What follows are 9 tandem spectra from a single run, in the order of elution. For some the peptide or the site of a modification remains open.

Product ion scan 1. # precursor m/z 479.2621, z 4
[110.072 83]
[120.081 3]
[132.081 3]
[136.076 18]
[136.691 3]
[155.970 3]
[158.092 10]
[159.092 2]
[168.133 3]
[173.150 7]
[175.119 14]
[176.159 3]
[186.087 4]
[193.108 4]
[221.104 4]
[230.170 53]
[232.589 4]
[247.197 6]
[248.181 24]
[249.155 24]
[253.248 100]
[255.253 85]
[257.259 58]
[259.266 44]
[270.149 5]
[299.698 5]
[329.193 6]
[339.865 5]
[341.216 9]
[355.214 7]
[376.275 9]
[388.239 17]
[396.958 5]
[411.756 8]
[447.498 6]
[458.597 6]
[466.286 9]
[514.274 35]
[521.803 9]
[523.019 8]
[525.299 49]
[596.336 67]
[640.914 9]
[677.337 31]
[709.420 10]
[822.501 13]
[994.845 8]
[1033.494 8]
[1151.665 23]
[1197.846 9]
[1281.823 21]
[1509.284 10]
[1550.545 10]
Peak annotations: H immonium = 110.072; b4 = 596.336; whole tag = 230.170; b3 = 525.299; y5-CH4SO = 514.274; y6-CH4SO = 677.337; Y immonium = 136.076; b2 = 388.239; y1 = 175.119; b6 = 822.501; b5 = 709.420; y1-NH3 = 158.092; b8-H2O++ = 521.803; b6++ = 411.756; b5++ = 355.214; y3-CH4SO = 329.193
Best candidate: [TMT6plex]-TGHALLHTLYGQAM[Oxidation]R, 90%
Formula: C81[13C]4H137N24[15N]O23S
Precursor mass error: +2.5 ppm
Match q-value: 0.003
Observed mass: 1913.019 Da

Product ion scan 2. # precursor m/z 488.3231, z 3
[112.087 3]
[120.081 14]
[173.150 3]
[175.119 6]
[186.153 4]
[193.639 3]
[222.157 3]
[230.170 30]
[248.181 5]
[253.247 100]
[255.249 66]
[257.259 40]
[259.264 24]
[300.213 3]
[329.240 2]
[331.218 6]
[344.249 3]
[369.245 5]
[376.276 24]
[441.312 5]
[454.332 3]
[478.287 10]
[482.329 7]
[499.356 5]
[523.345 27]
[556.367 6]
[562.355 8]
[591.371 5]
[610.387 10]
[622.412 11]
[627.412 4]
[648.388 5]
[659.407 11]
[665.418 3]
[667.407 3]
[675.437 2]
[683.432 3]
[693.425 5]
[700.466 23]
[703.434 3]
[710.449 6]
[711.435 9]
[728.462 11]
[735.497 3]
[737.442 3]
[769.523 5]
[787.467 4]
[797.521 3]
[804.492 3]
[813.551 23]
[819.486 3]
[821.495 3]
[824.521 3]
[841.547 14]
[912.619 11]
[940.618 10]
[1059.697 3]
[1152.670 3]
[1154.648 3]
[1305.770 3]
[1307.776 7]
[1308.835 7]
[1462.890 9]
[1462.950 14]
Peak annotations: whole tag = 230.170; y2 = 523.345; y1 = 376.276; a5 = 813.551; a4 = 700.466; precursor = 1462.950; b5 = 841.547; F immonium = 120.081; a6 = 912.619; y3 = 622.412; b4 = 728.462; b6 = 940.618; b3-NH3 = 610.387; b4-NH3 = 711.435; b2-NH3 = 482.329; b4-H2O = 710.449; b2 = 499.356; b3 = 627.412; b5-NH3 = 824.521; b1++ = 193.639; y4 = 735.497; R-NH3 immonium = 112.087
Best candidate: [TMT6plex]-RLQTLVFK[TMT6plex], 99%
Formula: C63[13C]8H121N15[15N]2O15
Precursor mass error: +2.6 ppm
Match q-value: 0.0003
Observed mass: 1461.947 Da

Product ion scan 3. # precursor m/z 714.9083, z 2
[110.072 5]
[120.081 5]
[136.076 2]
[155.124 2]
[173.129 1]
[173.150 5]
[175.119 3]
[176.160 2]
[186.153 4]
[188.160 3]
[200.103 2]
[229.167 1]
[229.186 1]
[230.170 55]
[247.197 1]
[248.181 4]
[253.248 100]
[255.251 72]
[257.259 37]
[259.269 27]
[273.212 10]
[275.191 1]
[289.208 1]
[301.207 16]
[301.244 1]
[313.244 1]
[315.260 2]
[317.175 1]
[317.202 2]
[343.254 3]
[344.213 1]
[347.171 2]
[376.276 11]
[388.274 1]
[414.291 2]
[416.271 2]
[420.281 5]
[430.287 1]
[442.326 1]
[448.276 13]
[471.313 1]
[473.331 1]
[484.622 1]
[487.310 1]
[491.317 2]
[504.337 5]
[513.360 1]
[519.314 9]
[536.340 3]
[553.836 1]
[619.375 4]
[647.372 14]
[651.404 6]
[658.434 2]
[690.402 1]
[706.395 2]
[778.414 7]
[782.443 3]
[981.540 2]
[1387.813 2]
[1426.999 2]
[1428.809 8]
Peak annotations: whole tag = 230.170; b1 = 301.207; b4 = 647.372; b2 = 448.276; y1 = 376.276; a1 = 273.212; b3 = 519.314; precursor = 1428.809; b5 = 778.414; y3 = 651.404; a2 = 420.281; F immonium = 120.081; y2 = 504.337; a4 = 619.375; y4 = 782.443; y6 = 981.540; precursor-NH3++ = 706.395; a3 = 491.317; int FAQ = 347.171; y2-NH3 = 487.310
Best candidate: [TMT6plex]-AFAQMFQK[TMT6plex], 99%
Formula: C61[13C]8H107N13[15N]2O15S
Precursor mass error: +1.4 ppm
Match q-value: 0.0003
Protein: Secondary alcohol dehydrogenase (SADH2) (KIW84_035731, A0A9D5B2S5)
Taxon: Pisum sativum
Observed mass: 1427.802 Da

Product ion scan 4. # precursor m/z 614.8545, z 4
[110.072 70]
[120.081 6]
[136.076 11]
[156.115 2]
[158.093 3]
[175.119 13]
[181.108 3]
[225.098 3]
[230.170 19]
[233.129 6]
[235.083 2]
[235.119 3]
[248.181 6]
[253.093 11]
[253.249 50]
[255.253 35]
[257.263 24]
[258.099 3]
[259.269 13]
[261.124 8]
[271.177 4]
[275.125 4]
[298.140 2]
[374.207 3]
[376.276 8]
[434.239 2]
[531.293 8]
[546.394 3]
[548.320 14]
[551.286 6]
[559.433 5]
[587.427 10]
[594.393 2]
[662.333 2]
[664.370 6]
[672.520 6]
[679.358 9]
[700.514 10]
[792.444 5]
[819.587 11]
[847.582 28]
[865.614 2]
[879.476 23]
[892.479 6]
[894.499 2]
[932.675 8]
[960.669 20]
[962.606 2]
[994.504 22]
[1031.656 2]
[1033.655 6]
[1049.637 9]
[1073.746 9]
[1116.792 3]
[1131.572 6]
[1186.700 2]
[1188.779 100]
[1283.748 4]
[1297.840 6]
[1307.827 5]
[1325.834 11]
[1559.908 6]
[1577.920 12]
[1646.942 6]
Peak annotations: b6 = 1188.779; H immonium = 110.072; b3 = 847.582; y7 = 879.476; y8 = 994.504; b4 = 960.669; whole tag = 230.170; y4 = 548.320; y1 = 175.119; b9 = 1577.920; a3 = 819.587; int DH = 253.093; Y immonium = 136.076; b7 = 1325.834; b2 = 700.514; b1 = 587.427; y5 = 679.358; b5 = 1073.746; int PY = 261.124; y4-NH3 = 531.293; a4 = 932.675; a2 = 672.520; a7 = 1297.840; b9-H2O = 1559.908; int PY-CO = 233.129; b10-H2O = 1646.942; F immonium = 120.081; y9 = 1131.572; b7-H2O = 1307.827; y6 = 792.444; a1 = 559.433; y2-NH3 = 271.177; int HH = 275.125; y1-NH3 = 158.093; int PYL = 374.207; int DH-CO = 225.098; y5-NH3 = 662.333; y3-NH3 = 434.239
Best candidate: [TMT6plex]-K[TMT6plex]LFLLDHHDSIMPYLR, 65%; [TMT6plex]-K[TMT6plex]LFILDHHDSLMPYLR, 35%
These differ only by I and L, which have the same mass.
Observed mass: 2455.389 Da

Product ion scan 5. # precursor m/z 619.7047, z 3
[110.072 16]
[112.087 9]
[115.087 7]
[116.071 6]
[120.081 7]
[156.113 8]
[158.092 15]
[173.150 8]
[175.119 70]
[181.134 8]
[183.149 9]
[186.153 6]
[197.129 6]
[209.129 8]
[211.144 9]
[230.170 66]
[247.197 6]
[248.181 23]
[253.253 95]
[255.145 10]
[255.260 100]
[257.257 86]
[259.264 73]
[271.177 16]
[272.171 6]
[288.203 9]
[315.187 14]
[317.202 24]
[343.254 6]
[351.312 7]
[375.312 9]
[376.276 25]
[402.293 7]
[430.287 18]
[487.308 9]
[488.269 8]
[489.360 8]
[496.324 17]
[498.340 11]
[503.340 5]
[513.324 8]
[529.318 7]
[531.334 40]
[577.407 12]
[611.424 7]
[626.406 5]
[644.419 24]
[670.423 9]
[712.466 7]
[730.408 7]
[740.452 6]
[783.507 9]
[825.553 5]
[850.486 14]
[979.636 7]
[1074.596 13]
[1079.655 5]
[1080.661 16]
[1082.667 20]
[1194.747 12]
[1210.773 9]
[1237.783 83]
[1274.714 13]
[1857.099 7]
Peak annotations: y1 = 175.119; whole tag = 230.170; y1-NH3 = 158.092; b3-NH3++ = 315.187; b7 = 1074.596; b9 = 1274.714; y2-NH3 = 255.145; y6 = 670.423; R-NH3 immonium = 112.087; y7 = 783.507; b6++ = 488.269; b4-NH3 = 730.408; y9 = 979.636; precursor = 1857.099; y2 = 272.171
Best candidate: [TMT6plex]-YRPTMPVLSVVIPR, 99%
Formula: C83[13C]4H146N21[15N]O20S
Precursor mass error: +0.7 ppm
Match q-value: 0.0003
Observed mass: 1856.092 Da

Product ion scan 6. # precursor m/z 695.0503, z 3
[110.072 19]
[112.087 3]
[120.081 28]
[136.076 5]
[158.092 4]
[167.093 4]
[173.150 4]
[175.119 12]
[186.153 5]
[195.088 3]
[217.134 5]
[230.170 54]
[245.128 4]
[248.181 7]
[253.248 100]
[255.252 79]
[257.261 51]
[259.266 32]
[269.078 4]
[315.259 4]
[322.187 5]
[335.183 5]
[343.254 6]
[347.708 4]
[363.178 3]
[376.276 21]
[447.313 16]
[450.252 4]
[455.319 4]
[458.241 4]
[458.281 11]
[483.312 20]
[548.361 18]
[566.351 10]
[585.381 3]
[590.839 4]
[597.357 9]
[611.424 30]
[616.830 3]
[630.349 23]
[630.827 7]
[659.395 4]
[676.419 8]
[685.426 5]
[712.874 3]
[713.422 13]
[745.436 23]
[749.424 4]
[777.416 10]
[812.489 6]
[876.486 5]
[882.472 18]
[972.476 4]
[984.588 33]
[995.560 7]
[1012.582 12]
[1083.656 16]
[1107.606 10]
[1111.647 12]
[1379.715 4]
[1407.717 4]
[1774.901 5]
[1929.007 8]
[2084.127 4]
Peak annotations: whole tag = 230.170; a7 = 984.588; F immonium = 120.081; y1 = 376.276; y3 = 548.361; b6-NH3 = 882.472; a8 = 1083.656; y2 = 447.313; b8 = 1111.647; b7 = 1012.582; b2 = 458.281; b3-NH3 = 597.357; y4 = 676.419; b7-NH3 = 995.560; b9++ = 630.827; b1 = 343.254; y6 = 972.476; b10 = 1407.717; y4-NH3 = 659.395; a1 = 315.259; b6++ = 450.252; a10 = 1379.715; b4-NH3++ = 347.708; R-NH3 immonium = 112.087
Best candidate: [+229.1629]-IDRPMGIVC[+45.9877]FQTAK[+229.1629], 90%
Protein: 26S proteasome non-ATPase regulatory subunit 12 A, variant 2 (KIW84_071340, A0A9D4ZVW5)
Taxon: Pisum sativum
Observed mass: 2082.129 Da

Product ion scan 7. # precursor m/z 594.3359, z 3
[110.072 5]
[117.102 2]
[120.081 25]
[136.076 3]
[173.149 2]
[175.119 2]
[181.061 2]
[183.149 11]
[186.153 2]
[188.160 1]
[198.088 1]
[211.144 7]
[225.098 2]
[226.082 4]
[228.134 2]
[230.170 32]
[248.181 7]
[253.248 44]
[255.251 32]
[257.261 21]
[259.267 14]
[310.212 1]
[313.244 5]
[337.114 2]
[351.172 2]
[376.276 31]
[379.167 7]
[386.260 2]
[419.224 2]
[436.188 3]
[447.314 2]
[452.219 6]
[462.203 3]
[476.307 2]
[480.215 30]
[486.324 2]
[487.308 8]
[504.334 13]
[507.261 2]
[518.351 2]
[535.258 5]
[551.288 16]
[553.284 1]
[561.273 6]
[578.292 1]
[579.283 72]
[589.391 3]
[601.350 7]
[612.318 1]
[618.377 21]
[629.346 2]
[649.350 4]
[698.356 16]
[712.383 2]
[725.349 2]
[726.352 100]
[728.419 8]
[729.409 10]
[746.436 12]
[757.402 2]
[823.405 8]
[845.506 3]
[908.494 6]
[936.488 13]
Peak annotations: b4 = 726.352; b3 = 579.283; whole tag = 230.170; y1 = 376.276; b2 = 480.215; F immonium = 120.081; y3 = 618.377; a4 = 698.356; a3 = 551.288; y2 = 504.334; b6 = 936.488; y4 = 746.436; int PL-CO = 183.149; y4-NH3 = 729.409; y2-NH3 = 487.308; b5 = 823.405; int PL = 211.144; b1 = 379.167; y3-NH3 = 601.350; b3-H2O = 561.273; a2 = 452.219; a6 = 908.494; y5 = 845.506; b2-H2O = 462.203; int VQ = 228.134; a1 = 351.172; y2-H2O = 486.324; int PLV = 310.212
Best candidate: [+229.1629]-C[+45.9877]TVFPLVQNQK[+229.1629], 90%
Protein: glycine--tRNA ligase (KIW84_036266, A0A9D4Y4F8)
Taxon: Pisum sativum
Observed mass: 1779.986 Da

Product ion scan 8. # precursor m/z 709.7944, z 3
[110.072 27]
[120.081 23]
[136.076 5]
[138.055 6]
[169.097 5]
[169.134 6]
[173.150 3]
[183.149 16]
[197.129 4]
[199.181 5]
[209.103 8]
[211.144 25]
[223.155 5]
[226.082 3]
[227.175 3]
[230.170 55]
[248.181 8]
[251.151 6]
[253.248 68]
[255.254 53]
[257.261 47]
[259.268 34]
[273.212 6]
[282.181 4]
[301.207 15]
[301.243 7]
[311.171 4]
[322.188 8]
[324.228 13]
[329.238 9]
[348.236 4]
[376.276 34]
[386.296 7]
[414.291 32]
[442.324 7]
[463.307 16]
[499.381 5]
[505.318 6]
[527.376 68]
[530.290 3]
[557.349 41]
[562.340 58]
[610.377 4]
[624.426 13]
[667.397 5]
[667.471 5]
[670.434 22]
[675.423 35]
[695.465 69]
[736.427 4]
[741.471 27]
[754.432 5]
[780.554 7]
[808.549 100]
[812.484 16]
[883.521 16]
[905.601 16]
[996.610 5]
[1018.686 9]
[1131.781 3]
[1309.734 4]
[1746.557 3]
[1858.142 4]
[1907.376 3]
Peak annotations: b6 = 808.549; b5 = 695.465; b3 = 527.376; y3 = 562.340; whole tag = 230.170; y4 = 675.423; y1 = 376.276; b2 = 414.291; H immonium = 110.072; int LP = 211.144; y5 = 812.484; y6 = 883.521; int LP-CO = 183.149; b7 = 905.601; b1 = 301.207; int LLP = 324.228; b4 = 624.426; b8 = 1018.686; int AH = 209.103; int IAH = 322.188; a2 = 386.296; a6 = 780.554; a1 = 273.212; int HL = 251.151; y2 = 505.318; int HL-CO = 223.155; int LL-CO = 199.181; a3 = 499.381; int PA = 169.097; a5 = 667.471; y7 = 996.610; int LPA = 282.181; int LL = 227.175
Best candidate: [TMT6plex]-ALLPALPLLIAHLGEK[TMT6plex], 99%
Formula: C96[13C]8H177N21[15N]2O23
Precursor mass error: +0.8 ppm
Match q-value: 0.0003
Protein: Importin subunit alpha (KIW84_061923, A0A9D4W6C8)
Taxon: Pisum sativum
Observed mass: 2126.361 Da

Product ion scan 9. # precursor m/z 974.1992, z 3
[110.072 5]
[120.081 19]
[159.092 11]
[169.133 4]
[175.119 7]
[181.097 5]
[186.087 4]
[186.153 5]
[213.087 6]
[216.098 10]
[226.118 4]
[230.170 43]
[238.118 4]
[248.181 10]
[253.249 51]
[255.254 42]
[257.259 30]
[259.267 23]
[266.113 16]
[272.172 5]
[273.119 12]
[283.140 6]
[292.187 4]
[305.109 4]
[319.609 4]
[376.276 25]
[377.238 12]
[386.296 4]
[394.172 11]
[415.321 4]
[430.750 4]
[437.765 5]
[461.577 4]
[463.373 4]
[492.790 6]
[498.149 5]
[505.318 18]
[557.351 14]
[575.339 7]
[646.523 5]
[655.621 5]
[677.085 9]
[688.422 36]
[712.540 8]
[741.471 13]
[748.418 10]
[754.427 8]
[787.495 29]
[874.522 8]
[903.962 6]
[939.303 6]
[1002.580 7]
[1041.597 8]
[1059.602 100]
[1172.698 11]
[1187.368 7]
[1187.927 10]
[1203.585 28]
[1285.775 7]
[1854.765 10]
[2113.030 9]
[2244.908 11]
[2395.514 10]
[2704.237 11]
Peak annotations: b8 = 1059.602; whole tag = 230.170; b4 = 688.422; b5 = 787.495; y8 = 1203.585; y1 = 376.276; F immonium = 120.081; y2 = 505.318; b1 = 377.238; int SQG = 273.119; W immonium = 159.092; int SQ = 216.098; y4 = 748.418; b8-H2O = 1041.597; b6 = 874.522; b3 = 575.339; b7 = 1002.580; b10 = 1285.775; int PD = 213.087; int QG = 186.087
Best candidate: [TMT6plex]-FPTLVSQGLLFVWPDENGWEK[TMT6plex], 99%
Formula: C134[13C]8H208N28[15N]2O36
Precursor mass error: +6.2 ppm
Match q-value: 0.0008
Observed mass: 2919.576 Da

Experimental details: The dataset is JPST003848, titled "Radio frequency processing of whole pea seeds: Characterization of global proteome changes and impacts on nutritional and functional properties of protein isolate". Species: Lathyrus oleraceus subsp. oleraceus. Protein isolate from pea seeds, TMT labelling, fractionation into 8 fractions per plex, LC-MS/MS on Q Exactive. Sample details: material: seed protein isolate. Digestion protease: trypsin. Instrument for these spectra: Q Exactive.